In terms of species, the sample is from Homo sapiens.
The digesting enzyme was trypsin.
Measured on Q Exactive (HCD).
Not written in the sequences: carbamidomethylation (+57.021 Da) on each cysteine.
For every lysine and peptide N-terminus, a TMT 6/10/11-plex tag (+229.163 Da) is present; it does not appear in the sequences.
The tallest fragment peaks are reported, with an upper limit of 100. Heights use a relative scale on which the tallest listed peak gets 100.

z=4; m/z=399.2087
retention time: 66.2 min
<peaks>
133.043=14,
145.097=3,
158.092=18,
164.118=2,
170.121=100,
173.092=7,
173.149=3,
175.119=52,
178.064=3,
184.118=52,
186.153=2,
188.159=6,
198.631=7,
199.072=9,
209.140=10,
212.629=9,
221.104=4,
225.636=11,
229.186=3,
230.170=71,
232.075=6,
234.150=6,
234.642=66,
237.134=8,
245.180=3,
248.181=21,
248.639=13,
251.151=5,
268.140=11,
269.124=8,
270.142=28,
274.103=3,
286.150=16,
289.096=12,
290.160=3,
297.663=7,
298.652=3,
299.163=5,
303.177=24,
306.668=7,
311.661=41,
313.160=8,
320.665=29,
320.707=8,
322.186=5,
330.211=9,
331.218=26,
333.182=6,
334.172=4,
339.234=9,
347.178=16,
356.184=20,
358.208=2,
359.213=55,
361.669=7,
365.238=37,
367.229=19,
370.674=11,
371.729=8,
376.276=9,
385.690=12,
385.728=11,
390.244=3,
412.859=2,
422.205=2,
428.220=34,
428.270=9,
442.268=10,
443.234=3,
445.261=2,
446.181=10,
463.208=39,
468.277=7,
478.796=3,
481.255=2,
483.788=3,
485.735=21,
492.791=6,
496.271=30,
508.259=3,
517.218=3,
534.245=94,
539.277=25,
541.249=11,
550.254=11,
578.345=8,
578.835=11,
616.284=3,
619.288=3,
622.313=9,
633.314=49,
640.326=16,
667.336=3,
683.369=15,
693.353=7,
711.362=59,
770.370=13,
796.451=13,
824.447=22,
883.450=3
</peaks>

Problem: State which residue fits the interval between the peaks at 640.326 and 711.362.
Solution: The separation is 71.036, consistent with alanine (A) at residue mass 71.037.

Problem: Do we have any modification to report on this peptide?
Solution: None.

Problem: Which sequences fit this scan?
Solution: HGDTALHVACQR
P(correct): 99%
Alternative assignments: nothing close

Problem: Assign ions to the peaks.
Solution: 133.043 imm. C(cam) | 145.097 internal TA-CO | 158.092 y1-NH3 | 173.092 internal TA | 175.119 y1 | 184.118 b1 2+ | 209.140 internal HV-CO | 212.629 b2 2+ | 230.170 whole tag | 232.075 internal AC | 237.134 internal HV | 251.151 internal LH | 270.142 b3 2+ | 274.103 internal GDT | 286.150 y2-NH3 | 289.096 internal CQ | 303.177 y2 | 311.661 b4-H2O 2+ | 320.665 b4 2+ | 322.186 internal ALH | 339.234 a1 | 347.178 b5-H2O 2+ | 356.184 b5 2+ | 367.229 b1 | 385.690 y6 2+ | 446.181 y3-NH3 | 463.208 y3 | 481.255 b7 2+ | 517.218 y4-NH3 | 534.245 y4 | 539.277 b3 | 616.284 y5-NH3 | 622.313 b4-H2O | 633.314 y5 | 640.326 b4 | 683.369 a5 | 693.353 b5-H2O | 711.362 b5 | 770.370 y6 | 796.451 a6 | 824.447 b6 | 883.450 y7

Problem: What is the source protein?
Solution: NF-kappa-B inhibitor epsilon (NFKBIE, O00221), residues 326 to 337.

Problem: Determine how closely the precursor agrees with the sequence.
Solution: Against the calculated m/z of 399.2084, the error is +0.8 ppm.

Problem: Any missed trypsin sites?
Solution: There are none.